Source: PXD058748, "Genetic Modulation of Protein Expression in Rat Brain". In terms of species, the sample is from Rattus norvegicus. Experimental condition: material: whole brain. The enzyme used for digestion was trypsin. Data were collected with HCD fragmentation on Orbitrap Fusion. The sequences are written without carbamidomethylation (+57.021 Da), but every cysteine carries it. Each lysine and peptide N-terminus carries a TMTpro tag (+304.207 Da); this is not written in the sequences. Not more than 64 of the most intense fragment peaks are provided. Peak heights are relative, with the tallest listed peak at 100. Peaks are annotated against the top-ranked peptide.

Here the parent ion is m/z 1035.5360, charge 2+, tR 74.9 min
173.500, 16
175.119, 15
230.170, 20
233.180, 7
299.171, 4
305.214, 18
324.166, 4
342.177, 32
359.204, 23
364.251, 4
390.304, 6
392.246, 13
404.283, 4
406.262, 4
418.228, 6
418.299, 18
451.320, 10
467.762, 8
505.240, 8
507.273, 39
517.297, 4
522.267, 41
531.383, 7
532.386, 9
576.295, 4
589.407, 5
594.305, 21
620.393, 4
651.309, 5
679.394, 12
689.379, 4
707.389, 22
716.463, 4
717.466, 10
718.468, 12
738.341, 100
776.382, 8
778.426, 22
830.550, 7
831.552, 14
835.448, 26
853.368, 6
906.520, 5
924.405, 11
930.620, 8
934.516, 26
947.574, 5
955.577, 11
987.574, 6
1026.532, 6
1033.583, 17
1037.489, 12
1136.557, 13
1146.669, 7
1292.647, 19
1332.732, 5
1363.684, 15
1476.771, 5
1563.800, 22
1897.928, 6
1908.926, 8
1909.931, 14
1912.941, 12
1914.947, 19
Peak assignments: y1 +R (175.119), y3 +PS (359.204), y4 +Y (522.267), y5 +E (651.309), y6 +S (738.341), y7 +D (853.368), y8 +A (924.405), y9 +I (1037.489), y10 +V (1136.557), y12 +GV (1292.647), y13 +A (1363.684), y14 +L (1476.771), y15 +S (1563.800), b1 +S (392.246), b2 +D (507.273), b3 +S (594.305), b4 +L (707.389), b5 +A (778.426), b6 +G (835.448), b7 +V (934.516), b8 +V (1033.583), b9 +I (1146.669), b11 +AD (1332.732), y3-NH3 (342.177), y4-NH3 (505.240), b3-H2O (576.295), b4-H2O (689.379), a1 (364.251), a4 (679.394), a7 (906.520), prec-H2O²⁺ (1026.532), intact tag (305.214)
Putative peptide: SDSLAGVVIADSEYPSR
Chance of being right: 99%
Elemental formula: C83[13C]7H145N21[15N]2O32; Bond coverage: 15 of 16; Source protein: Synaptobrevin homolog YKT6 (Ykt6, Q5EGY4); Position in protein: 72-88; Residues whose order the peaks leave open: P15-S16